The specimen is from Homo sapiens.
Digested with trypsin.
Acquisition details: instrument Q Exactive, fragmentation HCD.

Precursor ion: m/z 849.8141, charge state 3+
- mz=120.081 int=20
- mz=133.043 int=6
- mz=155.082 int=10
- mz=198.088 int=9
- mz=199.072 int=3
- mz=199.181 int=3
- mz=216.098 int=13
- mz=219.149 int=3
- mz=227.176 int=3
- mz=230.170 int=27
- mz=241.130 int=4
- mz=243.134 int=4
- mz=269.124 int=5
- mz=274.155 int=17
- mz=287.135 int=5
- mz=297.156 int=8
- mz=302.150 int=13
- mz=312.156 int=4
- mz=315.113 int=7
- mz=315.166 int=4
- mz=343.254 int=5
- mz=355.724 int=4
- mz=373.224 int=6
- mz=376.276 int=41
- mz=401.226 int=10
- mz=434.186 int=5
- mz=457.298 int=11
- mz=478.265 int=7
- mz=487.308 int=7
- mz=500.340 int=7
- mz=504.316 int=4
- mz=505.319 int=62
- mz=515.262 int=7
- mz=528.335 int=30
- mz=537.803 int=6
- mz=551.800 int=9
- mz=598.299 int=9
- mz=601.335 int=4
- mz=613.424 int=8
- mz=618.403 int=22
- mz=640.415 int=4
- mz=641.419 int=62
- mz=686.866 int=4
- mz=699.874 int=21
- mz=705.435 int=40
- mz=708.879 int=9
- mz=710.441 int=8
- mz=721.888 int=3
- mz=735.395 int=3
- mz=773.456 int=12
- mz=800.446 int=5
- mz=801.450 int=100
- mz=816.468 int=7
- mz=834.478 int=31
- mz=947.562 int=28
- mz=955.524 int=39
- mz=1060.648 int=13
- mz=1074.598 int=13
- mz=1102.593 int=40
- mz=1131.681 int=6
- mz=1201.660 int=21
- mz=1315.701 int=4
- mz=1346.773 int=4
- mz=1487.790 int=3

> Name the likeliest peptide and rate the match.
[TMT6plex]-LNAIC[Carbamidomethyl]PGFVNTAILESIEK[TMT6plex], probability 99%

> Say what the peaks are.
[(120.08, "imm. F"), (133.04, "imm. C(cam)"), (155.08, "PG internal"), (198.09, "NT-H2O internal"), (199.18, "IL-CO internal"), (216.10, "NT internal"), (227.18, "IL internal"), (230.17, "tag ion"), (243.13, "LE internal"), (269.12, "NTA-H2O internal"), (287.14, "NTA internal"), (297.16, "VNT-H2O internal"), (302.15, "PGF internal"), (315.11, "C[Carbamidomethyl]PG internal"), (315.17, "VNT internal"), (343.25, "b1"), (376.28, "y1"), (457.30, "b2"), (487.31, "y2-H2O"), (500.34, "a3"), (505.32, "y2"), (515.26, "PGFVN internal"), (528.34, "b3"), (613.42, "a4"), (618.40, "y3"), (641.42, "b4"), (705.44, "y4"), (773.46, "a5"), (801.45, "b5"), (816.47, "y5-H2O"), (834.48, "y5"), (947.56, "y6"), (955.52, "b7"), (1060.65, "y7"), (1074.60, "a8"), (1102.59, "b8"), (1131.68, "y8"), (1201.66, "b9"), (1315.70, "b10"), (1346.77, "y10"), (1487.79, "b12")]

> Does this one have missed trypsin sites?
No.

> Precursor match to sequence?
By calculation the m/z is 849.8134, which means an error of +0.8 ppm.